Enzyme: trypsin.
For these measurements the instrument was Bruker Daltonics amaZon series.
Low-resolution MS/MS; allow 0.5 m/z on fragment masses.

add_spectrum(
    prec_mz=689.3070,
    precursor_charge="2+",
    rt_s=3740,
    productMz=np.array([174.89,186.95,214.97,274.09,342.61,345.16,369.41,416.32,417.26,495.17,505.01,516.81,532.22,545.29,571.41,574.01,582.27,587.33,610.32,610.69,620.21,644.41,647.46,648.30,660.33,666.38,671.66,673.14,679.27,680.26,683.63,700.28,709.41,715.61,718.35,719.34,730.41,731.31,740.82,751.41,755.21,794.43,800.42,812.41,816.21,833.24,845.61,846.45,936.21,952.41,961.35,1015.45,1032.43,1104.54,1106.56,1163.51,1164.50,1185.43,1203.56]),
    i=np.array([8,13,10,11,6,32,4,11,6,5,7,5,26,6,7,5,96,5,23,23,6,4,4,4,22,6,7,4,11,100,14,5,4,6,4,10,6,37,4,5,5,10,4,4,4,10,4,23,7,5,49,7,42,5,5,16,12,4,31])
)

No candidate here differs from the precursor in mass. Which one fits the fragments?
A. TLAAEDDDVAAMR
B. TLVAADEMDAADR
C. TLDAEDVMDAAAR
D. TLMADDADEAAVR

D, that is, TLMADDADEAAVR.

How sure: 99%
Marked peaks: p-H2O++ (680.26), y11++ (582.27), y9 (961.35), y10 (1032.43), y7 (731.31), y3 (345.16), b12 (1203.56), b5 (532.22), y8 (846.45), y6 (660.33), y11 (1163.51), y11 M+1 (1164.50), y4 (416.32), y2 (274.09), b8 (833.24), b2 (214.97), y5 (545.29), y10++ (516.81), b11 (1104.54), b7-H2O (700.28), b7 (718.35), b12-H2O (1185.43)